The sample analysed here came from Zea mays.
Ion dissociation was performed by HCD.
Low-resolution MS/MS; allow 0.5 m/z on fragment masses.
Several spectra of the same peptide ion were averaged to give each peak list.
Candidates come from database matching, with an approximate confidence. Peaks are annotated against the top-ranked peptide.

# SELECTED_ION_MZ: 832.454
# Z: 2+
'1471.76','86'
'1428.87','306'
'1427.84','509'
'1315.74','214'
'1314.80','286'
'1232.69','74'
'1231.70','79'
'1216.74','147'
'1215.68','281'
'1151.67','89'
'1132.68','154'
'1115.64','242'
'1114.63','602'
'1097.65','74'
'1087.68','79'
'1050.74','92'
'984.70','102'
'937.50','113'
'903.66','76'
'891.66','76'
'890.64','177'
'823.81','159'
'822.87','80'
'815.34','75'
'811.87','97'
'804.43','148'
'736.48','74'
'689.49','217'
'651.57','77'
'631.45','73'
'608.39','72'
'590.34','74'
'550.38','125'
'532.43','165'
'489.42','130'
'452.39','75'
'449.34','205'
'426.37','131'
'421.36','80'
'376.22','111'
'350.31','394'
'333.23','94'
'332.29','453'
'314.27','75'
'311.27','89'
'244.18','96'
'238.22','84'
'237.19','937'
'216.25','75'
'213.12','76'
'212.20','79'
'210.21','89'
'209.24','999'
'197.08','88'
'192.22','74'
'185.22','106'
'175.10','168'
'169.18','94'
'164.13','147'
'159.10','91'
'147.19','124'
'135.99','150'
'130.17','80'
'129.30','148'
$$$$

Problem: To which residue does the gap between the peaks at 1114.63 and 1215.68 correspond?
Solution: The interval measures 101.05 and matches threonine (T), residue mass 101.05.

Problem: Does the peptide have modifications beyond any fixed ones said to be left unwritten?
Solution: None to report.

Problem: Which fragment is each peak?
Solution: 147.19 is y(1), 376.22 is y(3), 489.42 is y(4), 689.49 is y(6), 804.43 is y(7), 903.66 is y(8), 452.39 is y(8)++, 1114.63 is y(10), 1215.68 is y(11), 608.39 is y(11)++, 1314.80 is y(12), 1427.84 is y(13), 237.19 is b(2), 350.31 is b(3), 449.34 is b(4), 550.38 is b(5), 244.18 is y(2)-H2O, 1097.65 is y(10)-NH3, 332.29 is b(3)-H2O, 532.43 is b(5)-H2O, 209.24 is a(2), 421.36 is a(4), 823.81 is prec-H2O++, 1115.64 is y(10) iso1, 1216.74 is y(11) iso1, 1315.74 is y(12) iso1, 1428.87 is y(13) iso1

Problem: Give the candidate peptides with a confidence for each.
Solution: HVIVTPNVDSLLNDK
Certainty: almost certain

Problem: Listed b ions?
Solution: b2, b3, b4 and b5.